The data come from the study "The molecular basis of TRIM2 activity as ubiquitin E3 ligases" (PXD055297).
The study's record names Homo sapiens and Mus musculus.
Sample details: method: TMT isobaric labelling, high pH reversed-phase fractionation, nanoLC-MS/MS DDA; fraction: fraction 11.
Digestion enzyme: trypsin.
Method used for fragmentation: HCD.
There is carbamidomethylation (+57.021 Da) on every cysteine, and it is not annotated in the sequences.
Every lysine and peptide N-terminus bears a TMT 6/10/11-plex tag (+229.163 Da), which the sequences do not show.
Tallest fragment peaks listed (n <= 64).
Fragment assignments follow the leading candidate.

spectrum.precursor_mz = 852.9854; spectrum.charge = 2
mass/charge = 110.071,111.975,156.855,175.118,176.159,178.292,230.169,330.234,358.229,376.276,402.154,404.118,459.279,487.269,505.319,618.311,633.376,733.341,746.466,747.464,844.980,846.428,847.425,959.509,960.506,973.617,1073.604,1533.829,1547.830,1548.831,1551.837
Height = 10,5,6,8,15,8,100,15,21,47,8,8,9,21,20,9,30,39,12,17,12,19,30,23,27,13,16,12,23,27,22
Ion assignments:
y1: 376.276
y2: 505.319
y3: 633.376
y4: 746.466
b1: 358.229
b2: 487.269
b3: 618.311
b4: 733.341
b5: 846.428
b6: 959.509
a1: 330.234
a2: 459.279
tag ion: 230.169
b6 M+1: 960.506
Best match: QEMDLLLQEK
ID confidence: 0.99
Runners-up: nothing close
Mods: only the fixed ones; Calculated mass: 1703.9534 Da; Backbone bonds with an ion: 9 of 9; Residues the ladder does not order: none